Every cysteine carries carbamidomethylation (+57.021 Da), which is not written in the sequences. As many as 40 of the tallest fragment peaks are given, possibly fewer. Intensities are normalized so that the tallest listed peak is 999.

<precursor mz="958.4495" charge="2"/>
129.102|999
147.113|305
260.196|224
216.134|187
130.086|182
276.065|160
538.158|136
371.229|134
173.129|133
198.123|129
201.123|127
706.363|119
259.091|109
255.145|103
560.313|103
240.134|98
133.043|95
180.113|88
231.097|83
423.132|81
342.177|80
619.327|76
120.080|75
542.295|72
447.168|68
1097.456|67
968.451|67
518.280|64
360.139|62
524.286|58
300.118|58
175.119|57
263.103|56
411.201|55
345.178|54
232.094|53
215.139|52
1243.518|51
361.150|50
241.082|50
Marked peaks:
120.080 → immonium F
129.102 → y_1-H2O
130.086 → y_1-NH3
133.043 → immonium C(cam)
147.113 → y_1
173.129 → a_2
201.123 → b_2
232.094 → internal-SGS
240.134 → b_3-H2O
260.196 → y_2
345.178 → b_4
360.139 → internal-TEE
371.229 → y_3-H2O
423.132 → internal-CDF
447.168 → internal-STEE
518.280 → y_4
538.158 → internal-CDFD
542.295 → b_6-H2O
560.313 → b_6
619.327 → y_5
706.363 → y_6
968.451 → y_8
1243.518 → y_10
Hits:
- ISGSKSLCDFDSTEEIK	0.99
Modifications: only the fixed ones | Theoretical neutral mass: 1914.8881 Da | Bond coverage: 10 of 16

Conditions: Sample details: run type: standard. Which fragmentation method? HCD. Material: synthetic peptides.